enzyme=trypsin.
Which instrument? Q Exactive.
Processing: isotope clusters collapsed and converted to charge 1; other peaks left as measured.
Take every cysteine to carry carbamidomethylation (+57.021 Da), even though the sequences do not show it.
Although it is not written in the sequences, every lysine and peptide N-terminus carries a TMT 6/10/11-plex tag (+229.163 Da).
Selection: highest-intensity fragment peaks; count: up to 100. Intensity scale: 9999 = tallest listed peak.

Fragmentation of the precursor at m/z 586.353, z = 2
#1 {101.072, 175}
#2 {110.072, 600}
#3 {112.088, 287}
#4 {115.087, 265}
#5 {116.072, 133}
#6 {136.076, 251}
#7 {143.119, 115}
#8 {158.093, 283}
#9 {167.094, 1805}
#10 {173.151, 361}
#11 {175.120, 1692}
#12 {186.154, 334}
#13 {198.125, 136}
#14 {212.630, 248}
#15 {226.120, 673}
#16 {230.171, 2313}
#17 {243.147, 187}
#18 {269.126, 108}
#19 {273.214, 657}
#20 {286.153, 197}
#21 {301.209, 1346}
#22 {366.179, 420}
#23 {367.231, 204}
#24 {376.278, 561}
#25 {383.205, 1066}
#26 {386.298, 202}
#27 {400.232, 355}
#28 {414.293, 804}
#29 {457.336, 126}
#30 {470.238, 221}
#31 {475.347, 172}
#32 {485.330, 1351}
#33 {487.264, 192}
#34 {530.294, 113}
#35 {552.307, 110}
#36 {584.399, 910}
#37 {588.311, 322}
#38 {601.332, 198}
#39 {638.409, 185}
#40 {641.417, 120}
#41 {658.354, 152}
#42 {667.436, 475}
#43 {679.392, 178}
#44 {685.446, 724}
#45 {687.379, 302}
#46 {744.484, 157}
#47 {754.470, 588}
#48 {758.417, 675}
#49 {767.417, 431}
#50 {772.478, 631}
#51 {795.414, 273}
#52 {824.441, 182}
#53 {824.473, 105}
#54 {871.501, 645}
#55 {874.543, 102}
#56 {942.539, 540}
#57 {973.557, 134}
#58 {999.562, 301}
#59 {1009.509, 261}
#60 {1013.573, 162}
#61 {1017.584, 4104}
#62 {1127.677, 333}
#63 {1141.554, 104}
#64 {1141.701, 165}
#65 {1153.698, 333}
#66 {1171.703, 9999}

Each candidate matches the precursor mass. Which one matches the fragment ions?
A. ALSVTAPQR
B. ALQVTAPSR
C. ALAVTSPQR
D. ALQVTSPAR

C (ALAVTSPQR). Matched ions (b and y): 7 for A, 6 for B, 13 for C and 6 for D.

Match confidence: 0.99
Fragment annotation:
| m/z | ion |
|---|---|
| 101.07 | imm(Q) |
| 112.09 | imm(R-NH3) |
| 158.09 | y1-NH3 |
| 175.12 | y1 |
| 230.17 | intact tag |
| 273.21 | a1 |
| 286.15 | y2-NH3 |
| 301.21 | b1 |
| 383.21 | y3-NH3 |
| 386.30 | a2 |
| 400.23 | y3 |
| 414.29 | b2 |
| 457.34 | a3 |
| 470.24 | y4-NH3 |
| 485.33 | b3 |
| 487.26 | y4 |
| 584.40 | b4 |
| 588.31 | y5 |
| 667.44 | b5-H2O |
| 685.45 | b5 |
| 687.38 | y6 |
| 744.48 | a6 |
| 754.47 | b6-H2O |
| 758.42 | y7 |
| 772.48 | b6 |
| 871.50 | y8 |
| 1171.70 | prec |